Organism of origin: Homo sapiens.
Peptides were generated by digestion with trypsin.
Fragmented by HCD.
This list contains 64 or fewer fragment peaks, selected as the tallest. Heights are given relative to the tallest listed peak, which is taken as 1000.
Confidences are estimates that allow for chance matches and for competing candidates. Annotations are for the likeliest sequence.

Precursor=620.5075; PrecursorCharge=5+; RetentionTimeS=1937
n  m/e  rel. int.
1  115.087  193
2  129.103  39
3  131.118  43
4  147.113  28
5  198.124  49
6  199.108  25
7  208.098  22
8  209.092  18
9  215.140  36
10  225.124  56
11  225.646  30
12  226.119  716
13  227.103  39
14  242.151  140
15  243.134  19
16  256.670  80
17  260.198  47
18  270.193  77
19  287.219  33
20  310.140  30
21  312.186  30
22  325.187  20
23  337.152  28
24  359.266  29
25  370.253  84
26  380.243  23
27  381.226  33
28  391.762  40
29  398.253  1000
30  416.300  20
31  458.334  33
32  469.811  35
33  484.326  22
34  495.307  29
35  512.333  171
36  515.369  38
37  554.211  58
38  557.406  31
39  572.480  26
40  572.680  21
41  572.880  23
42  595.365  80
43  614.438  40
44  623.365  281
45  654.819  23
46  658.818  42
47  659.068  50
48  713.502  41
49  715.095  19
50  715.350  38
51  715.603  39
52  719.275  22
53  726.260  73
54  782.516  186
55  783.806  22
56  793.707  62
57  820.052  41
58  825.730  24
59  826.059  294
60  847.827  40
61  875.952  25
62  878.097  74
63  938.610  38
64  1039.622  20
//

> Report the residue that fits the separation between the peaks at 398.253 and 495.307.
The residue matching the gap of 97.054 is proline (P), residue mass 97.053.

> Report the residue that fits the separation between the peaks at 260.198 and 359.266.
Difference 99.068, in line with valine (V) (residue mass 99.068).

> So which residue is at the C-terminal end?
Lysine, K.

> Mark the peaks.
y1-H2O (129.103), y1 (147.113), int. QP-CO (198.124), int. QP (226.119), int. IQ (242.151), y2 (260.198), b2 (270.193), int. PPD (310.140), b5²⁺ (312.186), int. PQV (325.187), y3 (359.266), a3 (370.253), b3-H2O (380.243), b3-NH3 (381.226), y7²⁺ (391.762), b3 (398.253), y4 (458.334), b4 (495.307), int. PPDED (554.211), y5 (557.406), b5 (623.365), y7 (782.516), y21³⁺ (793.707), y22³⁺ (826.059), y15²⁺ (875.952), y9 (1039.622)

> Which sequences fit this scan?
{"RIQPQPPDEDGDHSDKEDEQPQVVVLK": "very high, 99%"}